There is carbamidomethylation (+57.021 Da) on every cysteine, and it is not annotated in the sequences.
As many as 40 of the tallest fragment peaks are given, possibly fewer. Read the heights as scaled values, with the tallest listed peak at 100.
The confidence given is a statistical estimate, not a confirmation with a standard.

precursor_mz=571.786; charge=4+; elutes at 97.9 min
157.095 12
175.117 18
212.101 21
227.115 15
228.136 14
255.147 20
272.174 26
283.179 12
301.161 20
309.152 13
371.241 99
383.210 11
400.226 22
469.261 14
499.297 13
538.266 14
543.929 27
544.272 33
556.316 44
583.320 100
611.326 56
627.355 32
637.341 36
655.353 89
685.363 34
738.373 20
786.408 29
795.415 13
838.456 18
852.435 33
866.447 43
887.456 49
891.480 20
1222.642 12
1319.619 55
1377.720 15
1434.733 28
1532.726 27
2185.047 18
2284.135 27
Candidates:
- VGSRPGTPGGVSSRPQT(+79.97)PDVPR, 85%
- VGSRPGTPGGVSS(+79.97)RPQTPDVPR, 5%
The site of the modification is ambiguous.
Elemental formula: C92H155N32O34P | Intensity explained: 68%
What each peak is under the best match: 175.117 y1 | 272.174 y2 | 371.241 y3 | 583.320 y5 | 1319.619 y11 | 1532.726 y14 | 543.929 y15^3 | 2185.047 y21 | 157.095 b2 | 400.226 b4 | 655.353 b7 | 866.447 b10 | 255.147 y2-NH3 | 891.480 y8-H3PO4 | 611.326 y11-H3PO4^2 | 1377.720 y13-H3PO4 | 1434.733 y14-H3PO4 | 383.210 b4-NH3 | 637.341 b7-H2O | 627.355 a7 | 838.456 a10 | 212.101 int(PGG) | 301.161 int(GSR)

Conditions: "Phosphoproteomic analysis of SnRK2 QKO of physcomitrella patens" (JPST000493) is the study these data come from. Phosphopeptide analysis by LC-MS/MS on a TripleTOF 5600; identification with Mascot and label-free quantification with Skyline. The sample was digested using trypsin. Acquisition was done on TripleTOF 5600.